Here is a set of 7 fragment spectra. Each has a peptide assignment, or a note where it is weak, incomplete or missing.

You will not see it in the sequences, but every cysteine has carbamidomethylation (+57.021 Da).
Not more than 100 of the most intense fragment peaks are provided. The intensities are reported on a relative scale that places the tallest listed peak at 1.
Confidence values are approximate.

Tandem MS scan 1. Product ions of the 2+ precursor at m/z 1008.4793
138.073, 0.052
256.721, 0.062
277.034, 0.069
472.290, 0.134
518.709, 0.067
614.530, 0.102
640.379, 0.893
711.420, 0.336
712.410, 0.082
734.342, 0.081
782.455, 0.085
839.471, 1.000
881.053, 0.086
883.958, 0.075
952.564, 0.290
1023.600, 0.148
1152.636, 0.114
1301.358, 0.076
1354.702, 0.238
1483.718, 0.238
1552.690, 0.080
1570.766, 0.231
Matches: {"ATGSESESDEALGAAPAPVTR": 0.99}
Precursor error: -0.1 ppm | Precursor neutral mass: 2014.944 Da
Peaks accounted for: 472.290 is y4, 640.379 is y6 +PA, 711.420 is y7 +A, 782.455 is y8 +A, 839.471 is y9 +G, 952.564 is y10 +L, 1023.600 is y11 +A, 1152.636 is y12 +E, 1354.702 is y14 +SD, 1483.718 is y15 +E, 1570.766 is y16 +S

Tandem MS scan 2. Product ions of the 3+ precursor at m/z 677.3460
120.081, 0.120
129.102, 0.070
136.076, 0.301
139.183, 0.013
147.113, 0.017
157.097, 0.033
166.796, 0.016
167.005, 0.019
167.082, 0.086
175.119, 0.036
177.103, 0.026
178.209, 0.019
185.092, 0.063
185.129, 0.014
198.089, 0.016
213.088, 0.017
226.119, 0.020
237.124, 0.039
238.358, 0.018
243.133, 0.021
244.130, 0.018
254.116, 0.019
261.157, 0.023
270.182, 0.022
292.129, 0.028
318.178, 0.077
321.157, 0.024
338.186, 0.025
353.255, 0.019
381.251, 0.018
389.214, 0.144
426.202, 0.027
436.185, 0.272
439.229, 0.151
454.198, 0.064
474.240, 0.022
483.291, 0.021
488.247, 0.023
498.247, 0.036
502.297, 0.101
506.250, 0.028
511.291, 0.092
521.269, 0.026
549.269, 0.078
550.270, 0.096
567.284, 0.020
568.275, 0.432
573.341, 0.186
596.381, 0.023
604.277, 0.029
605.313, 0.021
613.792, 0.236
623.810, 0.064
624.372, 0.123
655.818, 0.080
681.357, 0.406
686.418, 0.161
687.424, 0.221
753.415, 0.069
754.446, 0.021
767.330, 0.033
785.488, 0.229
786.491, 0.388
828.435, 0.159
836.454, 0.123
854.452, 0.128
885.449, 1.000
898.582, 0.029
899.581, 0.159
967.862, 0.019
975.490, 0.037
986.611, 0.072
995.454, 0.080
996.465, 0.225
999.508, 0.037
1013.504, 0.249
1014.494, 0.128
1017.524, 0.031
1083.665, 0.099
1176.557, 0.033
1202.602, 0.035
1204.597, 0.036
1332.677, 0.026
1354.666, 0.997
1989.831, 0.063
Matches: {"DKGPIIETYQGFIETYR": 0.99}
Precursor error: +0.3 ppm | Precursor neutral mass: 2029.016 Da
Peaks accounted for: 175.119 is y1 +R, 338.186 is y2 +Y, 439.229 is y3 +T, 568.275 is y4 +E, 681.357 is y5 +I, 828.435 is y6 +F, 885.449 is y7 +G, 1013.504 is y8 +Q, 1176.557 is y9 +Y, 244.130 is b2 +DK, 511.291 is b5 +GPI, 624.372 is b6 +I, 753.415 is b7 +E, 854.452 is b8 +T, 1017.524 is b9 +Y, 1202.602 is b11 +QG, 321.157 is y2-17, 550.270 is y4-18, 996.465 is y8-17, 498.247 is y8-18^2, 226.119 is b2-18, 836.454 is b8-18, 999.508 is b9-18, 483.291 is a5, 596.381 is a6, 243.133 is internal-IE, 292.129 is internal-YQ, 381.251 is internal-GPII, 120.081 is Imm-F, 136.076 is Imm-Y

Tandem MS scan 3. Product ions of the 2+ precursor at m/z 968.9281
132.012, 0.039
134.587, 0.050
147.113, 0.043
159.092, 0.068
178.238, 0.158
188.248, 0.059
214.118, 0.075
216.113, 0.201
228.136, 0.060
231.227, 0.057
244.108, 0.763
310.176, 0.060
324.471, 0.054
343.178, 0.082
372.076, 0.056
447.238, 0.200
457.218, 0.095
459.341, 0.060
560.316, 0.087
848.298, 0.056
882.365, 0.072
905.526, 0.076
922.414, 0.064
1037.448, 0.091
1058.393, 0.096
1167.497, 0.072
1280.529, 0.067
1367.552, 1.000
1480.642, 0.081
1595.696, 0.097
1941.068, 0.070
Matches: {"GWVNISNEDCSDLHYK": 0.99}
Precursor error: -0.2 ppm | Precursor neutral mass: 1935.842 Da
Peaks accounted for: 147.113 is y1 +K, 310.176 is y2 +Y, 447.238 is y3 +H, 560.316 is y4 +L, 922.414 is y7 +CSD, 1037.448 is y8 +D, 1280.529 is y10 +NE, 1367.552 is y11 +S, 1480.642 is y12 +I, 244.108 is b2 +GW, 343.178 is b3 +V, 457.218 is b4 +N, 216.113 is a2, 214.118 is internal-VN, 228.136 is internal-NI, 159.092 is Imm-W

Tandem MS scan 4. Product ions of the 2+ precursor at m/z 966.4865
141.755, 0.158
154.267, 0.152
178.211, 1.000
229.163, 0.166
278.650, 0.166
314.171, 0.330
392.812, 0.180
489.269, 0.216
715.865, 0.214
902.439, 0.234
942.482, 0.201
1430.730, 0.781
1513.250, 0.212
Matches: {"(ac)-SALSTPGGGGTTAQSKPTSGK": 0.60}
Precursor neutral mass: 1930.958 Da
Peaks accounted for: 489.269 is y5, 1430.730 is y16, 715.865 is y16^2, 314.171 is b3 +(ac)-SAL

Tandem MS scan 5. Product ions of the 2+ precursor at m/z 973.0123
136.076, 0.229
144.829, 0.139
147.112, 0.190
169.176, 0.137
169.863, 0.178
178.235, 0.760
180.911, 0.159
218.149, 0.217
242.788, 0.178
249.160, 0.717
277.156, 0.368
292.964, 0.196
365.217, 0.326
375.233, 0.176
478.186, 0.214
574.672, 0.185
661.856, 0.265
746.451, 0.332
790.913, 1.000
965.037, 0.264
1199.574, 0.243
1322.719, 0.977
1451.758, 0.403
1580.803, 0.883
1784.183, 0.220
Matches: {"YLLTVRPHLNDEEFAK": 0.90}
Precursor error: -0.2 ppm | Precursor neutral mass: 1944.010 Da
Peaks accounted for: 147.112 is y1 +K, 218.149 is y2 +A, 365.217 is y3 +F, 1199.574 is y10, 277.156 is b2 +YL, 746.451 is b6, 1322.719 is b11, 661.856 is b11^2, 1451.758 is b12 +E, 1580.803 is b13 +E, 790.913 is b13^2, 249.160 is a2, 136.076 is Imm-Y

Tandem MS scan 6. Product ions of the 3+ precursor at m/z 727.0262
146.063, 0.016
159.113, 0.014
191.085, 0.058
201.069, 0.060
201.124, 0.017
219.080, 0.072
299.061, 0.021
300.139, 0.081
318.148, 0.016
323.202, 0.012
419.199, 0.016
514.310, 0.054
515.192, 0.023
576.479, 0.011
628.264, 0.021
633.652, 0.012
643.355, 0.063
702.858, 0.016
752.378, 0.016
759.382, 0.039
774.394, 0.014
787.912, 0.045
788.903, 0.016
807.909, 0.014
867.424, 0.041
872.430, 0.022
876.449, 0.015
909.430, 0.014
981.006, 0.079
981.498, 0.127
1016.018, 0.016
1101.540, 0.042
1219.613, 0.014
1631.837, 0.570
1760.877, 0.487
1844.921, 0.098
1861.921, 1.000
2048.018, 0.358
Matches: {"MSVTEGGIRFPETMEGGRPK": 0.99}
Precursor error: +0.3 ppm | Precursor neutral mass: 2178.057 Da
Peaks accounted for: 514.310 is y5, 643.355 is y6 +E, 774.394 is y7 +M, 1101.540 is y10 +PET, 702.858 is y12^2 +RF, 787.912 is y14^2 +GI, 1631.837 is y15 +G, 1760.877 is y16 +E, 1861.921 is y17 +T, 981.006 is y18^2 +V, 2048.018 is y19 +S, 219.080 is b2 +MS, 318.148 is b3 +V, 419.199 is b4 +T, 807.909 is y15-17^2, 872.430 is y16-17^2, 201.069 is b2-18, 300.139 is b3-18, 191.085 is a2, 201.124 is internal-VT

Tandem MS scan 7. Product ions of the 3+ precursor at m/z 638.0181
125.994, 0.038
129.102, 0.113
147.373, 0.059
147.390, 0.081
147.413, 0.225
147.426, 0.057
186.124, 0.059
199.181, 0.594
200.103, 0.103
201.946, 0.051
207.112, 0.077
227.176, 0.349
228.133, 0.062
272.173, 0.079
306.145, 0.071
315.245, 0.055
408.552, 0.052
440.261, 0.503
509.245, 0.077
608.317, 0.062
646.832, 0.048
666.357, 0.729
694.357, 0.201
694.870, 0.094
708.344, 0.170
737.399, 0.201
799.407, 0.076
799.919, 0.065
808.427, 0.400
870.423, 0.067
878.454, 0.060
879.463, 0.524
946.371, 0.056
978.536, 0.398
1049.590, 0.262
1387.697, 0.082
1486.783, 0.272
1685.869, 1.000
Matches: {"LLAQVSGGHAVAAAPEPAPR": 0.99}
Precursor error: -0.1 ppm | Precursor neutral mass: 1911.032 Da
Peaks accounted for: 272.173 is y2 +PR, 440.261 is y4 +PA, 666.357 is y6 +PE, 737.399 is y7 +A, 808.427 is y8 +A, 879.463 is y9 +A, 978.536 is y10 +V, 1049.590 is y11 +A, 1387.697 is y15, 694.357 is y15^2, 1486.783 is y16 +V, 1685.869 is y18 +AQ, 227.176 is b2 +LL, 799.407 is y17-17^2, 199.181 is a2, 200.103 is internal-AQ, 228.133 is internal-QV

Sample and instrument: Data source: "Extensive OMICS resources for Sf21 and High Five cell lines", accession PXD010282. Species in the dataset: Spodoptera frugiperda and Trichoplusia ni. The proteins had been digested by trypsin. Where isotope peaks gave a fragment's charge, it was converted to its singly charged m/z.